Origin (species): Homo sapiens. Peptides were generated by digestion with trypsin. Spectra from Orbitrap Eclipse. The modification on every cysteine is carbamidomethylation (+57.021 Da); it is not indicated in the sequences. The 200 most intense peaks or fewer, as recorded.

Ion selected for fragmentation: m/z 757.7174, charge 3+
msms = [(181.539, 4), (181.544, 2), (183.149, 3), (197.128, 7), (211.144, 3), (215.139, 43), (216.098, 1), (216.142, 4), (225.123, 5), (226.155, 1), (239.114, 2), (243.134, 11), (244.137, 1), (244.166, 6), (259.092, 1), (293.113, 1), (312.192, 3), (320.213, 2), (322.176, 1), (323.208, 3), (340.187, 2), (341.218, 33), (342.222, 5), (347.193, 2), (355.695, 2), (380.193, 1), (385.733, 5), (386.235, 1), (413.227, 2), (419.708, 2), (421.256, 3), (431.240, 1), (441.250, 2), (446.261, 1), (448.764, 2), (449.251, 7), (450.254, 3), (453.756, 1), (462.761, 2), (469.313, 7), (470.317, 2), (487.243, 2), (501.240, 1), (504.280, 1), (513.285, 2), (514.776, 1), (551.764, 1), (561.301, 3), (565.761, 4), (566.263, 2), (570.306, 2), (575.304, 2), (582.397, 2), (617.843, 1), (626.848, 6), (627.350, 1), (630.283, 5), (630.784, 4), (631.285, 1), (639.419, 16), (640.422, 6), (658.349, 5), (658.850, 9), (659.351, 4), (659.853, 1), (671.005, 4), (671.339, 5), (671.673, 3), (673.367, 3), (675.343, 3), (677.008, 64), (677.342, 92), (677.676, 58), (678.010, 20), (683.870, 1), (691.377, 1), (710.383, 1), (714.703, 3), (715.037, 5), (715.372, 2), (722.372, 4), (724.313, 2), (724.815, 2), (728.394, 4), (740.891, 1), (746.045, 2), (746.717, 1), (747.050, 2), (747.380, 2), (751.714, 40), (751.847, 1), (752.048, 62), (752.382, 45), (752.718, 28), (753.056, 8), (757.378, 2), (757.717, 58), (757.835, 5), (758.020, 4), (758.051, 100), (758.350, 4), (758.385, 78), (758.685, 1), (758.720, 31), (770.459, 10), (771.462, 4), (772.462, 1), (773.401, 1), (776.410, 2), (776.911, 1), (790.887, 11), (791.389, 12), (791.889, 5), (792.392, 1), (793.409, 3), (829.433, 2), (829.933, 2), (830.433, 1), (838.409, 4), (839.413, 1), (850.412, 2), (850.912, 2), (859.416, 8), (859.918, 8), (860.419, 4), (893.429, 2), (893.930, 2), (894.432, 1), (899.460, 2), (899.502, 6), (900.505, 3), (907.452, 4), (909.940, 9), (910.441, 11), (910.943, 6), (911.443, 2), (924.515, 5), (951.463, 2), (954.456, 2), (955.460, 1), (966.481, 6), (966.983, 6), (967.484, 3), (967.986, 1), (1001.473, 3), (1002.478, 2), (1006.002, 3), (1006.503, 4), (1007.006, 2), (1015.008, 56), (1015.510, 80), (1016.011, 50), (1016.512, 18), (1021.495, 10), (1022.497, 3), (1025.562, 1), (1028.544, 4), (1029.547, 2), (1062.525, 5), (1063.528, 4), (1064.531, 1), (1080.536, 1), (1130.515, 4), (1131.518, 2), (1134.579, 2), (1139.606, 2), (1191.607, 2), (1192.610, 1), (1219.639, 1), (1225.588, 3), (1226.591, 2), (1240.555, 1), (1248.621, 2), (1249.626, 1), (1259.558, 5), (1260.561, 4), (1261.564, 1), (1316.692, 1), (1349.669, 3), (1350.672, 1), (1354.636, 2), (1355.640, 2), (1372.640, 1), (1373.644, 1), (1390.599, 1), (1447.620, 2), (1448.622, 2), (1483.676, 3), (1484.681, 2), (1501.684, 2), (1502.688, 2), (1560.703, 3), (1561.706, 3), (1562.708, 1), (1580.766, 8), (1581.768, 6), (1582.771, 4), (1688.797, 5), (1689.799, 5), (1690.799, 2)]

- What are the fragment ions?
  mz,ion
758.051,precursor^3 13C
677.342,y(17)^3 13C
1015.510,y(17)^2 13C
758.385,precursor^3 13C2
677.008,y(17)^3
752.048,precursor-17^3
677.676,y(17)^3 13C2
757.717,precursor^3
1015.008,y(17)^2
1016.011,y(17)^2 13C2
752.382,precursor-17^3 13C
215.139,a(2)
751.714,precursor-18^3
341.218,y(3)
758.720,precursor^3 13C3
752.718,precursor-17^3 13C2
678.010,y(17)^3 13C3
1016.512,y(17)^2 13C3
639.419,y(6)
791.389,y(13)^2 13C
790.887,y(13)^2
243.134,b(2)
910.441,y(15)^2 13C
770.459,y(7)
909.940,y(15)^2
859.918,y(14)^2 13C
753.056,precursor-17^3 13C3
859.416,y(14)^2
1580.766,y(13)
469.313,y(4)
449.251,internal PLTH
966.983,y(16)^2 13C
899.502,y(8)
1581.768,y(13) 13C
640.422,y(6) 13C
966.481,y(16)^2
910.943,y(15)^2 13C2
244.166,y(2)
1062.525,b(9)-18
342.222,y(3) 13C
715.037,y(18)^3 13C
225.123,b(2)-18
791.889,y(13)^2 13C2
385.733,y(7)^2
860.419,y(14)^2 13C2
216.142,a(2) 13C
771.462,y(7) 13C
1063.528,b(9)-18 13C
1028.544,y(9)
1006.503,y(17)-18^2 13C
1582.771,y(13) 13C2
967.484,y(16)^2 13C2
450.254,internal PLTH 13C
1483.676,b(12)-18
1225.588,b(10)-18
1006.002,y(17)-18^2
900.505,y(8) 13C
211.144,internal LP
183.149,internal LP-28
312.192,a(3)
673.367,b(6)-18
714.703,y(18)^3
323.208,y(3)-18
675.343,internal PLTHPE
850.912,y(14)-18^2 13C
1007.006,y(17)-18^2 13C2
582.397,y(5)
1226.591,b(10)-18 13C
715.372,y(18)^3 13C2
1354.636,b(11)-18
899.460,b(8)-18
1484.681,b(12)-18 13C
1029.547,y(9) 13C
320.213,y(6)^2
239.114,internal TH
1501.684,b(12)
911.443,y(15)^2 13C3
1355.640,b(11)-18 13C
850.412,y(14)-18^2
470.317,y(4) 13C
1191.607,y(10)
441.250,y(8)-18^2
1502.688,b(12) 13C
340.187,b(3)
259.092,internal EE
386.235,y(7)^2 13C
514.776,y(9)^2
1372.640,b(11)
1373.644,b(11) 13C
322.176,b(3)-18
967.986,y(16)^2 13C3
244.137,b(2) 13C
1192.610,y(10) 13C
792.392,y(13)^2 13C3
1064.531,b(9)-18 13C2
293.113,internal EY
691.377,b(6)
226.155,y(2)-18
772.462,y(7) 13C2
1080.536,b(9)

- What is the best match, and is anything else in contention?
  ELPLTHPEYYEEMGIKPPK (99%)